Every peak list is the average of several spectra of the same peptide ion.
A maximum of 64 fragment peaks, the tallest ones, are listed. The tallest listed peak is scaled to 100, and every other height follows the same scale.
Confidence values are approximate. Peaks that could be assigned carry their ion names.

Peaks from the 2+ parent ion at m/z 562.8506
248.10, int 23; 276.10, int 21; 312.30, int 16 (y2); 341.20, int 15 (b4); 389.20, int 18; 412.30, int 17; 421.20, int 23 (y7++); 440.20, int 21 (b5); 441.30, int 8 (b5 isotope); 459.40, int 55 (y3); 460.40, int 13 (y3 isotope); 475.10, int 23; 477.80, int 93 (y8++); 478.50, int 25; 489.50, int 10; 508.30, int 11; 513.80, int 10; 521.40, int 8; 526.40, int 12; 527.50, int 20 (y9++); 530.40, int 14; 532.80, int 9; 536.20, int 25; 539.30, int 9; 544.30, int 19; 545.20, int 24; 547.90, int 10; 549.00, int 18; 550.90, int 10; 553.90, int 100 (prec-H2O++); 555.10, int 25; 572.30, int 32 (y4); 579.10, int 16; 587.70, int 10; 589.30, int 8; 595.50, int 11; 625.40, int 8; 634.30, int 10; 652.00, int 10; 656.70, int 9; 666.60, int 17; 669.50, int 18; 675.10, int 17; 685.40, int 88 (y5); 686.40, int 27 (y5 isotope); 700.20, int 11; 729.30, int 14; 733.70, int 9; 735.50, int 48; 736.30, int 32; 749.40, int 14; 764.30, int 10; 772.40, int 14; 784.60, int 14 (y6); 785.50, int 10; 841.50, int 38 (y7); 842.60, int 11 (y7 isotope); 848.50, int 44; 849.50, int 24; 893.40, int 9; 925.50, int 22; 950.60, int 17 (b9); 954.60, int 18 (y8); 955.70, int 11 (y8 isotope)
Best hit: AVLGVILFHR, probability 99%
Matched intensity: 46% | Protein's organism: Schizosaccharomyces pombe | Order not shown by the fragments: none

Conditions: Sample source (organism): Schizosaccharomyces pombe. These are CID spectra. Fragment m/z values are accurate only to about 0.5.